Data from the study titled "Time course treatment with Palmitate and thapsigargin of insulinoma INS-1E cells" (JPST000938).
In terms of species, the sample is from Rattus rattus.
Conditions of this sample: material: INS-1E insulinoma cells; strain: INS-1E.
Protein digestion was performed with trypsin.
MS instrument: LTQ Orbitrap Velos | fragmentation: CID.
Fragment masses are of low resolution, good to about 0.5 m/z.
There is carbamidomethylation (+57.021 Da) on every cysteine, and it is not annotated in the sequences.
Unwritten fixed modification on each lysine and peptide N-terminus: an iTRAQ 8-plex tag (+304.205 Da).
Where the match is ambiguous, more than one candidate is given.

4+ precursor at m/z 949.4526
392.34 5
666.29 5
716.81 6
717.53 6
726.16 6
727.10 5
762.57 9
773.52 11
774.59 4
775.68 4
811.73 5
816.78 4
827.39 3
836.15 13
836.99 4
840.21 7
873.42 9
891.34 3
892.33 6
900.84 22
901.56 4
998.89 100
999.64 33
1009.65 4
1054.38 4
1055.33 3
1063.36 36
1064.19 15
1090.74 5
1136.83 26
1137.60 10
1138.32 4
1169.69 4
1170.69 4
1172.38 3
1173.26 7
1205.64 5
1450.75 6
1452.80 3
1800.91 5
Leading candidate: SGPGGISTESDCAFEPDYAVPALPVSEGM[+15.9949]QHIR (prob. 90%)
Modifications: oxidation on M29
Chemical formula: C156[13C]7H252N43[15N]O56S2
Precursor error: -1.5 ppm
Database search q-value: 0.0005
Order not fixed by the main ion series: G2-I6, S7-E9, D11-C12, P16-V20, P21-L23, P24-R33
Annotated peaks:
- b1+, 392.34
- y18+++, 666.29
- y13++, 726.16
- b13++, 762.57
- b6+, 773.52
- b6+ isotope, 774.59
- b14++, 836.15
- y23+++, 873.42
- b15++, 900.84
- y18++, 998.89
- y19++, 1063.36
- b9+, 1090.74
- y20++, 1136.83
- y10+, 1169.69
- y21++, 1172.38
- b20++, 1173.26
- y13+, 1450.75
- b12+, 1452.80